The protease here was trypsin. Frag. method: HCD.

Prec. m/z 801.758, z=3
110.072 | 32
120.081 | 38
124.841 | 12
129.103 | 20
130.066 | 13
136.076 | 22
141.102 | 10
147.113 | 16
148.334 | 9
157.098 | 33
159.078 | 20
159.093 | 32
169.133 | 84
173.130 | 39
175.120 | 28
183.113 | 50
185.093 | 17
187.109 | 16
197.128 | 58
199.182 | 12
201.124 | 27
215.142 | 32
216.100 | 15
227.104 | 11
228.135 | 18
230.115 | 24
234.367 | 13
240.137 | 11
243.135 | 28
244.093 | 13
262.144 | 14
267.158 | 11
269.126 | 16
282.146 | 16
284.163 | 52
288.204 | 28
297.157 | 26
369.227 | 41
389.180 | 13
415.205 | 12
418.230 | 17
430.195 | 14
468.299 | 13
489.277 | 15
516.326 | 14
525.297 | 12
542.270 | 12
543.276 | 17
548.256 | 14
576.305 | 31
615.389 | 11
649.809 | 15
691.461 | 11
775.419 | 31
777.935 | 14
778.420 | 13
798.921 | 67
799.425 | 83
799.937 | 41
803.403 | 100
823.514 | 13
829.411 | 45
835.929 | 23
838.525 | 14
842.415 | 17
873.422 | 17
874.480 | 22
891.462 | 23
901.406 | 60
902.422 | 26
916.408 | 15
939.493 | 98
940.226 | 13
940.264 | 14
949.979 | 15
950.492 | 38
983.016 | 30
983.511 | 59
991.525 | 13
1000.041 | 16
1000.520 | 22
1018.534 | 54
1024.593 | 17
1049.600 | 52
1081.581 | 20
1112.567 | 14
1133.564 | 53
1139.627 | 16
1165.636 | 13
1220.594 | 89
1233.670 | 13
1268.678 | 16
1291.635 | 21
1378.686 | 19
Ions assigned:
110.072,immonium H
175.120,y1
215.142,a2
243.135,b2
282.146,int SPP
284.163,int PVS
369.227,y3
468.299,y4
525.297,y9^2
798.921,y14^2
799.425,y14^2 13C
823.514,y7
939.493,y17^2
983.016,y18^2
983.511,b10-18
1049.600,y9
Sequence: LEPVSPPSPPHTDPELELVPPR
Match probability: 90%
Modifications: none
Molecular formula: C109H171N27O34
Intensity explained: 26%
Measured neutral mass: 2402.252 Da
Order taken from the database: L1-E2, P3-V4, P6-S8, P9-D13, P14-E15, L16-L18